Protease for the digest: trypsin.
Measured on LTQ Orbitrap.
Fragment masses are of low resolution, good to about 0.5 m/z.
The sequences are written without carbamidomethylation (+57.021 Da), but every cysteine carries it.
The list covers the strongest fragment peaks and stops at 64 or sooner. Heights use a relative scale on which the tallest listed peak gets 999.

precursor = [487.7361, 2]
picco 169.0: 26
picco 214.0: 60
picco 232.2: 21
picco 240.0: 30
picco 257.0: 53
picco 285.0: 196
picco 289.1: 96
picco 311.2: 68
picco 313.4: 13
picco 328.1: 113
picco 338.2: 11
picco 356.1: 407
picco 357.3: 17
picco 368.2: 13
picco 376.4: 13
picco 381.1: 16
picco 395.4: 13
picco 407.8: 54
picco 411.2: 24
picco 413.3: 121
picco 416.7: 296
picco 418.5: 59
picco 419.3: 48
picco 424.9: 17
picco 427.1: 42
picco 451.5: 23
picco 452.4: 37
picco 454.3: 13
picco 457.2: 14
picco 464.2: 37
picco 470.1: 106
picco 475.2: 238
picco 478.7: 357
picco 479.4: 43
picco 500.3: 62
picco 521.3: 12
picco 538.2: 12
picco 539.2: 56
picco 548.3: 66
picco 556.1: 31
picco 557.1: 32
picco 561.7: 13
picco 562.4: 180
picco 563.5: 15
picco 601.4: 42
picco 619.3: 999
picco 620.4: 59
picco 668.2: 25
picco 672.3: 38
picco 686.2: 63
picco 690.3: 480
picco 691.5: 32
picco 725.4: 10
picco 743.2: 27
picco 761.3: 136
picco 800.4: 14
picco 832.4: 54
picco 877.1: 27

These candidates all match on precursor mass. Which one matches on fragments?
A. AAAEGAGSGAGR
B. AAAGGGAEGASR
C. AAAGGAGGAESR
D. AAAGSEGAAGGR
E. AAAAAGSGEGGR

Select E (AAAAAGSGEGGR). Per candidate, the matched b and y ions number 10 for A, 8 for B, 8 for C, 11 for D and 21 for E.

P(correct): 0.99
Assignments: 232.2 = y2; 289.1 = y3; 475.2 = y5; 562.4 = y6; 619.3 = y7; 690.3 = y8; 761.3 = y9; 832.4 = y10; 416.7 = y10^2; 452.4 = y11^2; 285.0 = b4; 356.1 = b5; 413.3 = b6; 500.3 = b7; 557.1 = b8; 686.2 = b9; 601.4 = y7-H2O; 672.3 = y8-H2O; 539.2 = b8-H2O; 668.2 = b9-H2O; 257.0 = a4; 328.1 = a5; 478.7 = p-H2O^2; 563.5 = y6 isotope; 620.4 = y7 isotope; 691.5 = y8 isotope